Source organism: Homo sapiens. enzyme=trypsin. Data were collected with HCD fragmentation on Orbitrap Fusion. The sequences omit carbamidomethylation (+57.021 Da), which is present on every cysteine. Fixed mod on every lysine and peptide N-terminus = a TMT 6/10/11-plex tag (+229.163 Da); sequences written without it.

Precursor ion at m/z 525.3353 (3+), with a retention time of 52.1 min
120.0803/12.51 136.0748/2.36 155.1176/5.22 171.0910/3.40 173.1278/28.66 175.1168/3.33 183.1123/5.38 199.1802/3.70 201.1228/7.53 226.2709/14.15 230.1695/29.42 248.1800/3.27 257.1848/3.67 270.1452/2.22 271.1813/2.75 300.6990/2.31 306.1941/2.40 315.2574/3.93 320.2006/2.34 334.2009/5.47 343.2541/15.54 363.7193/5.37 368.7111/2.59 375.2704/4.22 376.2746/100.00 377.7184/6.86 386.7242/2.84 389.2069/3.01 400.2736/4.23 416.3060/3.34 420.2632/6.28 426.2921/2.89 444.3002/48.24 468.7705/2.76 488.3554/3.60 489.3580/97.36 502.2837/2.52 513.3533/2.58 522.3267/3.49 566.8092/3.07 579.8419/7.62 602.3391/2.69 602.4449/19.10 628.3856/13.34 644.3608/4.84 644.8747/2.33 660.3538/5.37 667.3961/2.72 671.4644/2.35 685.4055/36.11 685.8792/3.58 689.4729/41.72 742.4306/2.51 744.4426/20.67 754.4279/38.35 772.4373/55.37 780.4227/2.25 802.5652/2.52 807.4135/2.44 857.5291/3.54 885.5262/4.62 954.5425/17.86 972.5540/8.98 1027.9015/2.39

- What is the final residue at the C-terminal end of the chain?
  K, that is, lysine.

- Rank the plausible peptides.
  LTPSGSISLIK - 0.99

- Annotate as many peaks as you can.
  int SI-CO at 173.13; int SI-H2O at 183.11; int SI at 201.12; intact tag at 230.17; a1+ at 315.26; b1+ at 343.25; y1+ at 376.27; a2+ at 416.31; b2-H2O+ at 426.29; b2+ at 444.30; y2+ at 489.36; a3+ at 513.35; y3+ at 602.44; b4+ at 628.39; b5-H2O+ at 667.40; y4-H2O+ at 671.46; b5+ at 685.41; y4+ at 689.47; a6+ at 744.44; b6-H2O+ at 754.43; b6+ at 772.44; y5+ at 802.57; a7+ at 857.53; b7+ at 885.53; b8-H2O+ at 954.54; b8+ at 972.55

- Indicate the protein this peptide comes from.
  Inositol hexakisphosphate and diphosphoinositol-pentakisphosphate kinase 2 (PPIP5K2, O43314), residues 641 to 651.

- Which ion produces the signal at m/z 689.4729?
  m/z 689.4729: y4+, the last 4 residues (SLIK), charge 1+.